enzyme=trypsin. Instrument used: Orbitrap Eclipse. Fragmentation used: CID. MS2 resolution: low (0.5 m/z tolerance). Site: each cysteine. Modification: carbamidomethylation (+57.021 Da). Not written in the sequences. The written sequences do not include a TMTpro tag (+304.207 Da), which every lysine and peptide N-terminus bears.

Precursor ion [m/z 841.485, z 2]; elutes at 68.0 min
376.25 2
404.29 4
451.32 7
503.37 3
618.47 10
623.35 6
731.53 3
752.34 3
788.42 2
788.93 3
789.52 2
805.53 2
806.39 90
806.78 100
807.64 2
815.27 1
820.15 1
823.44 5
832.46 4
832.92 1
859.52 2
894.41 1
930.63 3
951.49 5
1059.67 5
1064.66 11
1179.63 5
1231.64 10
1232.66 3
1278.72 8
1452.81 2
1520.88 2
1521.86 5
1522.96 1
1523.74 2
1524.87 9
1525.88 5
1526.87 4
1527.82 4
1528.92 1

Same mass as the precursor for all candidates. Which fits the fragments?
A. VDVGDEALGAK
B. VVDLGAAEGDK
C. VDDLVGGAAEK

The answer is B, VVDLGAAEGDK.

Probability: 99%
Assignments:
- 376.25: a1
- 404.29: b1
- 451.32: y1
- 503.37: b2
- 618.47: b3
- 623.35: y3
- 731.53: b4
- 752.34: y4
- 788.42: b5
- 805.53: y5-H2O
- 806.39: y5-NH3
- 823.44: y5
- 832.46: precursor-H2O 2+
- 859.52: b6
- 930.63: b7
- 951.49: y7
- 1059.67: b8
- 1064.66: y8
- 1179.63: y9
- 1231.64: b10
- 1232.66: b10 isotope
- 1278.72: y10